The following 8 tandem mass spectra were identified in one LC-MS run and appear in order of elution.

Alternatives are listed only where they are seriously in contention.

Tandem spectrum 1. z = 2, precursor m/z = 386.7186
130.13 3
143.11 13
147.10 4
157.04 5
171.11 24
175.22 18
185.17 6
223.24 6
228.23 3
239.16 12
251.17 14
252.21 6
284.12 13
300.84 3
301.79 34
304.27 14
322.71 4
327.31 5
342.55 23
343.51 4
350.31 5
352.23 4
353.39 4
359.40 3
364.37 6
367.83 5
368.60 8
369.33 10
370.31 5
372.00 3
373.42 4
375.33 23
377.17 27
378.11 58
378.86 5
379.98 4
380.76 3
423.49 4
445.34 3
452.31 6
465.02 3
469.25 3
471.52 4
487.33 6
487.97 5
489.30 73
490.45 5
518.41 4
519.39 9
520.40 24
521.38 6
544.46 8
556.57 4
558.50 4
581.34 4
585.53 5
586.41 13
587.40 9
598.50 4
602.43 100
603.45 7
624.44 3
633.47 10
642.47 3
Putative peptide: GLLNAER
Certainty: 98%
Also possible: none close
Monoisotopic mass: 771.4239 Da
Matched intensity: 53%
Neutral mass: 771.423 Da
Peak assignments:
130.13 3 n/a
143.11 13 a(2)
147.10 4 n/a
157.04 5 n/a
171.11 24 b(2)
175.22 18 y(1)
185.17 6 n/a
223.24 6 n/a
228.23 3 n/a
239.16 12 n/a
251.17 14 n/a
252.21 6 n/a
284.12 13 n/a
300.84 3 n/a
301.79 34 y(5)++
304.27 14 y(2)
322.71 4 n/a
327.31 5 n/a
342.55 23 n/a
343.51 4 n/a
350.31 5 n/a
352.23 4 n/a
353.39 4 n/a
359.40 3 n/a
364.37 6 n/a
367.83 5 n/a
368.60 8 n/a
369.33 10 n/a
370.31 5 n/a
372.00 3 n/a
373.42 4 n/a
375.33 23 y(3)
377.17 27 n/a
378.11 58 prec-H2O++
378.86 5 n/a
379.98 4 n/a
380.76 3 n/a
423.49 4 n/a
445.34 3 n/a
452.31 6 b(5)-NH3
465.02 3 n/a
469.25 3 n/a
471.52 4 n/a
487.33 6 n/a
487.97 5 n/a
489.30 73 y(4)
490.45 5 y(4) iso1
518.41 4 n/a
519.39 9 n/a
520.40 24 n/a
521.38 6 n/a
544.46 8 n/a
556.57 4 n/a
558.50 4 n/a
581.34 4 b(6)-NH3
585.53 5 n/a
586.41 13 n/a
587.40 9 n/a
598.50 4 b(6)
602.43 100 y(5)
603.45 7 y(5) iso1
624.44 3 n/a
633.47 10 n/a
642.47 3 n/a

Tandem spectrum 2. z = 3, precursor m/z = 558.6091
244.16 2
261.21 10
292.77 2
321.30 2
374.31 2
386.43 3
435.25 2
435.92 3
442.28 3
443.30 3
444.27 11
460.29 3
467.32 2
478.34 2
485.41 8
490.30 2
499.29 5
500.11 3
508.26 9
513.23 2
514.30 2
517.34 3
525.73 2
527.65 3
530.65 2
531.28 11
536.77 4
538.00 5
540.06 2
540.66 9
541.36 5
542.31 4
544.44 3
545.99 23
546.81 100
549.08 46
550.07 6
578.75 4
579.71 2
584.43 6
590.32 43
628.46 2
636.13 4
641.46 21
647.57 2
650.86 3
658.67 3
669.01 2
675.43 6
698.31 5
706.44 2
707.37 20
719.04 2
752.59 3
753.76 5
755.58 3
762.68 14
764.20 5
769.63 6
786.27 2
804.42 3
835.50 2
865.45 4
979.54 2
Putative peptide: M[Oxidation]GDGTAPGTTQGPLINK
Certainty: 99%
Also possible: none close
Monoisotopic mass: 1672.8090 Da
Matched intensity: 46%
Neutral mass: 1672.805 Da
Peak assignments:
244.16 2 n/a
261.21 10 y(2)
292.77 2 n/a
321.30 2 n/a
374.31 2 y(3)
386.43 3 n/a
435.25 2 n/a
435.92 3 y(8)++
442.28 3 n/a
443.30 3 n/a
444.27 11 b(10)-H2O++
460.29 3 n/a
467.32 2 n/a
478.34 2 n/a
485.41 8 n/a
490.30 2 n/a
499.29 5 n/a
500.11 3 n/a
508.26 9 b(11)-H2O++
513.23 2 n/a
514.30 2 n/a
517.34 3 n/a
525.73 2 n/a
527.65 3 n/a
530.65 2 n/a
531.28 11 b(6)-H2O
536.77 4 n/a
538.00 5 n/a
540.06 2 n/a
540.66 9 n/a
541.36 5 n/a
542.31 4 n/a
544.44 3 n/a
545.99 23 b(12)++
546.81 100 n/a
549.08 46 b(6)
550.07 6 b(6) iso1
578.75 4 n/a
579.71 2 n/a
584.43 6 y(5)
590.32 43 y(12)-H2O++ or y(12)-NH3++
628.46 2 n/a
636.13 4 n/a
641.46 21 y(6)
647.57 2 n/a
650.86 3 b(14)++
658.67 3 n/a
669.01 2 n/a
675.43 6 n/a
698.31 5 n/a
706.44 2 n/a
707.37 20 b(15)++
719.04 2 n/a
752.59 3 n/a
753.76 5 n/a
755.58 3 n/a
762.68 14 n/a
764.20 5 n/a
769.63 6 y(7)
786.27 2 n/a
804.42 3 b(9)
835.50 2 n/a
865.45 4 n/a
979.54 2 n/a

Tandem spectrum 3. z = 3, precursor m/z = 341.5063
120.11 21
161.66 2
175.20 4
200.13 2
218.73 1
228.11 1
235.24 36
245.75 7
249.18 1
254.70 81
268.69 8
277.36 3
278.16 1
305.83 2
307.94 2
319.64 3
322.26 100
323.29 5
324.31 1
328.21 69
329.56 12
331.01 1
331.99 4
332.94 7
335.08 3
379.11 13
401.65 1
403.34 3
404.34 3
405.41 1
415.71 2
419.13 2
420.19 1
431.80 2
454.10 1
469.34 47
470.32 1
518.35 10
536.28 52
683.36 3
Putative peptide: ETHSVFFR
Certainty: 95%
Also possible: none close
Monoisotopic mass: 1021.4981 Da
Matched intensity: 66%
Protein: Dolichyl-diphosphooligosaccharide--protein glycosyltransferase 48 kDa subunit (A0A8W8K5P7)
Neutral mass: 1021.497 Da
Peak assignments:
120.11 21 immonium F
161.66 2 y(2)++
175.20 4 y(1)
200.13 2 n/a
218.73 1 n/a
228.11 1 n/a
235.24 36 y(3)++
245.75 7 n/a
249.18 1 n/a
254.70 81 n/a
268.69 8 b(5)-H2O++
277.36 3 n/a
278.16 1 n/a
305.83 2 n/a
307.94 2 n/a
319.64 3 n/a
322.26 100 y(2)
323.29 5 n/a
324.31 1 n/a
328.21 69 y(5)++
329.56 12 n/a
331.01 1 n/a
331.99 4 n/a
332.94 7 n/a
335.08 3 n/a
379.11 13 n/a
401.65 1 n/a
403.34 3 n/a
404.34 3 n/a
405.41 1 n/a
415.71 2 n/a
419.13 2 n/a
420.19 1 n/a
431.80 2 n/a
454.10 1 n/a
469.34 47 y(3)
470.32 1 y(3) iso1
518.35 10 n/a
536.28 52 b(5)-H2O
683.36 3 b(6)-H2O

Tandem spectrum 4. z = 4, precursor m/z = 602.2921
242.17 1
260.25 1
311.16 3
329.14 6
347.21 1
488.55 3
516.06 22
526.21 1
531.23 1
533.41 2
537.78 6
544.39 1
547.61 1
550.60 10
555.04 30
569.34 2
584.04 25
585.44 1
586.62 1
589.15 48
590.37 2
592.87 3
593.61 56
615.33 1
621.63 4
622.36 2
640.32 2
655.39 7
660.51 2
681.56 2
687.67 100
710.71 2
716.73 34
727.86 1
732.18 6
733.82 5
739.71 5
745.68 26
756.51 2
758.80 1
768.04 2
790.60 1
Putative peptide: DGSSPTISAQPAYKDREEEIGR
Certainty: 90%
Also possible: none close
Monoisotopic mass: 2405.1459 Da
Matched intensity: 53%
Neutral mass: 2405.139 Da
Peak assignments:
242.17 1 n/a
260.25 1 n/a
311.16 3 n/a
329.14 6 b(4)-H2O
347.21 1 n/a
488.55 3 y(12)+++
516.06 22 n/a
526.21 1 n/a
531.23 1 n/a
533.41 2 n/a
537.78 6 n/a
544.39 1 n/a
547.61 1 n/a
550.60 10 n/a
555.04 30 y(14)+++
569.34 2 n/a
584.04 25 y(15)+++
585.44 1 n/a
586.62 1 n/a
589.15 48 n/a
590.37 2 n/a
592.87 3 n/a
593.61 56 n/a
615.33 1 n/a
621.63 4 y(16)+++
622.36 2 n/a
640.32 2 n/a
655.39 7 n/a
660.51 2 n/a
681.56 2 n/a
687.67 100 y(18)+++
710.71 2 n/a
716.73 34 y(19)+++
727.86 1 n/a
732.18 6 n/a
733.82 5 n/a
739.71 5 n/a
745.68 26 y(20)+++
756.51 2 n/a
758.80 1 n/a
768.04 2 n/a
790.60 1 n/a

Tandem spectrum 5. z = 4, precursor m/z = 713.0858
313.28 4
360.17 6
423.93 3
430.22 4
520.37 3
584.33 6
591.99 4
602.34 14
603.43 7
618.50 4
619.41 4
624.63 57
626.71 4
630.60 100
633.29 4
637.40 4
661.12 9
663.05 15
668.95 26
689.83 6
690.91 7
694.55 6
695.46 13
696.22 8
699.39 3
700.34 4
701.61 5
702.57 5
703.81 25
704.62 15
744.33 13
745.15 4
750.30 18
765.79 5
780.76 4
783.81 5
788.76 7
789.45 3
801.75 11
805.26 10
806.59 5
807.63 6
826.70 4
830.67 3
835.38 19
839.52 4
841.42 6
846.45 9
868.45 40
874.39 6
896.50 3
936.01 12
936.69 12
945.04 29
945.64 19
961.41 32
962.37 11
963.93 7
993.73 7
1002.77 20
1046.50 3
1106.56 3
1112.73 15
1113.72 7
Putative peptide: TQVTGDPFDPNTQQGPQVDEEQYKK
Certainty: 99%
Also possible: none close
Monoisotopic mass: 2848.3151 Da
Matched intensity: 51%
Neutral mass: 2848.314 Da
Peak assignments:
313.28 4 n/a
360.17 6 n/a
423.93 3 n/a
430.22 4 b(4)
520.37 3 n/a
584.33 6 n/a
591.99 4 n/a
602.34 14 b(6)
603.43 7 b(6) iso1
618.50 4 n/a
619.41 4 n/a
624.63 57 y(16)-H2O+++
626.71 4 n/a
630.60 100 y(16)+++
633.29 4 n/a
637.40 4 b(12)++
661.12 9 y(11)++
663.05 15 n/a
668.95 26 y(17)+++
689.83 6 n/a
690.91 7 n/a
694.55 6 n/a
695.46 13 y(5)
696.22 8 n/a
699.39 3 b(7)
700.34 4 n/a
701.61 5 n/a
702.57 5 n/a
703.81 25 n/a
704.62 15 n/a
744.33 13 n/a
745.15 4 n/a
750.30 18 y(19)+++
765.79 5 n/a
780.76 4 n/a
783.81 5 n/a
788.76 7 n/a
789.45 3 n/a
801.75 11 n/a
805.26 10 n/a
806.59 5 n/a
807.63 6 n/a
826.70 4 n/a
830.67 3 n/a
835.38 19 n/a
839.52 4 y(14)++
841.42 6 n/a
846.45 9 b(8)
868.45 40 n/a
874.39 6 n/a
896.50 3 y(15)++
936.01 12 y(16)-H2O++
936.69 12 n/a
945.04 29 y(16)++
945.64 19 n/a
961.41 32 b(9)
962.37 11 b(9) iso1
963.93 7 n/a
993.73 7 n/a
1002.77 20 y(17)++
1046.50 3 n/a
1106.56 3 n/a
1112.73 15 n/a
1113.72 7 n/a

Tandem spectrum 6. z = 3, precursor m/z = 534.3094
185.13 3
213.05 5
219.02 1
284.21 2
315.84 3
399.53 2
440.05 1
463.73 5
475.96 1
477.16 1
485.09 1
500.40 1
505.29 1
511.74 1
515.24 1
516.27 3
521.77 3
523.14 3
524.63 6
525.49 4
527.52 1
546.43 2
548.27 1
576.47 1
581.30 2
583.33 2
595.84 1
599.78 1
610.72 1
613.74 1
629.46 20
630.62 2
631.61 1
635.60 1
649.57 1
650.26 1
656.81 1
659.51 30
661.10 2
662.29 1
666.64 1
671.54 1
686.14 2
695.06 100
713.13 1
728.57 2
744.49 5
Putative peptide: IVAPELHIGPSQIAR
Certainty: 99%
Also possible: none close
Monoisotopic mass: 1599.9097 Da
Matched intensity: 64%
Protein: Uncharacterized protein (CGI_10000634, K1QK15)
Neutral mass: 1599.906 Da
Peak assignments:
185.13 3 a(2)
213.05 5 b(2)
219.02 1 n/a
284.21 2 b(3)
315.84 3 n/a
399.53 2 n/a
440.05 1 n/a
463.73 5 y(13)+++
475.96 1 n/a
477.16 1 n/a
485.09 1 n/a
500.40 1 n/a
505.29 1 n/a
511.74 1 n/a
515.24 1 n/a
516.27 3 n/a
521.77 3 n/a
523.14 3 n/a
524.63 6 n/a
525.49 4 n/a
527.52 1 n/a
546.43 2 n/a
548.27 1 n/a
576.47 1 n/a
581.30 2 n/a
583.33 2 n/a
595.84 1 n/a
599.78 1 n/a
610.72 1 n/a
613.74 1 n/a
629.46 20 n/a
630.62 2 n/a
631.61 1 n/a
635.60 1 n/a
649.57 1 n/a
650.26 1 n/a
656.81 1 n/a
659.51 30 y(12)++
661.10 2 n/a
662.29 1 n/a
666.64 1 n/a
671.54 1 n/a
686.14 2 n/a
695.06 100 y(13)++
713.13 1 n/a
728.57 2 n/a
744.49 5 y(14)++

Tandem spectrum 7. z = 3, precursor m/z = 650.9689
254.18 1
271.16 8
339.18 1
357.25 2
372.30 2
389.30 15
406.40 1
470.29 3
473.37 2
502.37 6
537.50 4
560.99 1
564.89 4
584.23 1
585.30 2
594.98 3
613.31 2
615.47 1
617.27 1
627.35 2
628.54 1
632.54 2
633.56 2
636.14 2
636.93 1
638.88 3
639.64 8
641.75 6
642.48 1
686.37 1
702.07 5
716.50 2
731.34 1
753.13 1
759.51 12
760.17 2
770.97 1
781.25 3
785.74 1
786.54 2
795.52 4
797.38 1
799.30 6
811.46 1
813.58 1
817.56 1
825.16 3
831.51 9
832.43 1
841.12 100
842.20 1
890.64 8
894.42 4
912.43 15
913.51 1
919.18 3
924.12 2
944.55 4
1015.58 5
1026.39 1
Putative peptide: NGVYDITDYVSNHPGGSR
Certainty: 99%
Also possible: none close
Monoisotopic mass: 1949.8868 Da
Matched intensity: 49%
Neutral mass: 1949.885 Da
Peak assignments:
254.18 1 n/a
271.16 8 b(3)
339.18 1 n/a
357.25 2 n/a
372.30 2 n/a
389.30 15 n/a
406.40 1 n/a
470.29 3 n/a
473.37 2 n/a
502.37 6 n/a
537.50 4 y(10)++
560.99 1 n/a
564.89 4 n/a
584.23 1 n/a
585.30 2 n/a
594.98 3 y(11)++
613.31 2 n/a
615.47 1 n/a
617.27 1 n/a
627.35 2 n/a
628.54 1 n/a
632.54 2 n/a
633.56 2 n/a
636.14 2 n/a
636.93 1 n/a
638.88 3 n/a
639.64 8 n/a
641.75 6 n/a
642.48 1 n/a
686.37 1 n/a
702.07 5 y(13)++
716.50 2 n/a
731.34 1 n/a
753.13 1 n/a
759.51 12 y(14)++
760.17 2 n/a
770.97 1 n/a
781.25 3 n/a
785.74 1 n/a
786.54 2 n/a
795.52 4 n/a
797.38 1 n/a
799.30 6 n/a
811.46 1 n/a
813.58 1 n/a
817.56 1 n/a
825.16 3 n/a
831.51 9 n/a
832.43 1 n/a
841.12 100 y(15)++
842.20 1 n/a
890.64 8 y(16)++
894.42 4 n/a
912.43 15 n/a
913.51 1 n/a
919.18 3 y(17)++
924.12 2 n/a
944.55 4 n/a
1015.58 5 n/a
1026.39 1 n/a

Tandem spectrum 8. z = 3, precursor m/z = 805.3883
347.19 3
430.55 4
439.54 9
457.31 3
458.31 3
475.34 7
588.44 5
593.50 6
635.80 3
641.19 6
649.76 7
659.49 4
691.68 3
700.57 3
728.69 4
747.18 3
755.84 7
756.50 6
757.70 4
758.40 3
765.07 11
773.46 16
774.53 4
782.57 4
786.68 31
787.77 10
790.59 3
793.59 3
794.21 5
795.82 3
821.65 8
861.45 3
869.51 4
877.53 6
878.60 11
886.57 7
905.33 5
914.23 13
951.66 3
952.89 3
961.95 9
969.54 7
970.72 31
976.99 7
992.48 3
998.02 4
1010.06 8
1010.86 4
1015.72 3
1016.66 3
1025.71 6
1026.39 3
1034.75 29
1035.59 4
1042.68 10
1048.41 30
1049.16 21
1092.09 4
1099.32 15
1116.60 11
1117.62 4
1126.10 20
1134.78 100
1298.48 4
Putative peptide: TEVQHETDNMITEINALQEAK
Certainty: 99%
Also possible: none close
Monoisotopic mass: 2413.1431 Da
Matched intensity: 58%
Neutral mass: 2413.143 Da
Peak assignments:
347.19 3 y(3)
430.55 4 n/a
439.54 9 n/a
457.31 3 y(4)-H2O
458.31 3 n/a
475.34 7 y(4)
588.44 5 y(5)
593.50 6 b(10)++
635.80 3 n/a
641.19 6 n/a
649.76 7 n/a
659.49 4 y(6)
691.68 3 n/a
700.57 3 b(12)++
728.69 4 n/a
747.18 3 n/a
755.84 7 n/a
756.50 6 n/a
757.70 4 n/a
758.40 3 n/a
765.07 11 b(13)++
773.46 16 y(7)
774.53 4 y(7) iso1
782.57 4 n/a
786.68 31 y(14)-H2O++
787.77 10 n/a
790.59 3 n/a
793.59 3 n/a
794.21 5 n/a
795.82 3 n/a
821.65 8 b(14)++
861.45 3 n/a
869.51 4 n/a
877.53 6 n/a
878.60 11 b(15)++
886.57 7 y(8)
905.33 5 n/a
914.23 13 b(16)++
951.66 3 n/a
952.89 3 n/a
961.95 9 b(17)-NH3++ or b(17)-H2O++
969.54 7 n/a
970.72 31 b(17)++
976.99 7 n/a
992.48 3 n/a
998.02 4 n/a
1010.06 8 n/a
1010.86 4 n/a
1015.72 3 y(9)
1016.66 3 n/a
1025.71 6 n/a
1026.39 3 n/a
1034.75 29 b(18)++
1035.59 4 n/a
1042.68 10 n/a
1048.41 30 n/a
1049.16 21 n/a
1092.09 4 n/a
1099.32 15 b(19)++
1116.60 11 y(10)
1117.62 4 y(10) iso1
1126.10 20 n/a
1134.78 100 b(20)++
1298.48 4 b(11)

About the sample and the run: organism=Magallana gigas. Cleaved with trypsin. Which fragmentation method? CID. Fragment tolerance: 0.5 m/z.